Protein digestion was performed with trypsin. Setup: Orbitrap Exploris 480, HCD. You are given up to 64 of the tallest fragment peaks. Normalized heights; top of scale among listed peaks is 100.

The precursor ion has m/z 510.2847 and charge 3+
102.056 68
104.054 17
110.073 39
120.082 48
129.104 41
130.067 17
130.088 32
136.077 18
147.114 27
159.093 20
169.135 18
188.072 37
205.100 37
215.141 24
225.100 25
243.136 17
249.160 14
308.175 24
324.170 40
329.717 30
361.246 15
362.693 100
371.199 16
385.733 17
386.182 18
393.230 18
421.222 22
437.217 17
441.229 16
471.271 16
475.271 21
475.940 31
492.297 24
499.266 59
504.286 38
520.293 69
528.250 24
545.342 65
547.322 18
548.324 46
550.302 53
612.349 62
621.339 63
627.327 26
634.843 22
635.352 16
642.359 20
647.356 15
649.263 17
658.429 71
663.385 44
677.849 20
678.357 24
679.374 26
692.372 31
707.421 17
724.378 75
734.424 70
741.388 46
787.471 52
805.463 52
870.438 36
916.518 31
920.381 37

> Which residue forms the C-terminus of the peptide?
Residue: tryptophan (W).

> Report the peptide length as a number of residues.
The peptide has 14 residues.

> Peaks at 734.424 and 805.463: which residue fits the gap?
Peak-to-peak difference 71.039; matches alanine (A), residue mass 71.037.

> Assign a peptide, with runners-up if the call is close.
LGHIELAAPVSHVW (confident)

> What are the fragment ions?
E immonium: 102.056
H immonium: 110.073
W immonium: 159.093
y1: 205.100
b3: 308.175
VSH internal: 324.170
y6^2: 362.693
PVSH internal: 421.222
GHIE internal: 437.217
y3: 441.229
b10-H2O^2: 492.297
prec-H2O^3: 504.286
PVSHV internal: 520.293
y4: 528.250
b5: 550.302
y5: 627.327
b6: 663.385
y6: 724.378
b7: 734.424
b8: 805.463

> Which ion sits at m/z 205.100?
At m/z 205.100: y1, corresponding to the last residue (W), charge 1+.

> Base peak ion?
m/z 362.693: y6^2, the last 6 residues (PVSHVW), charge 2+.

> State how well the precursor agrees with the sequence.
By calculation the m/z is 510.2805, which means an error of +8.1 ppm.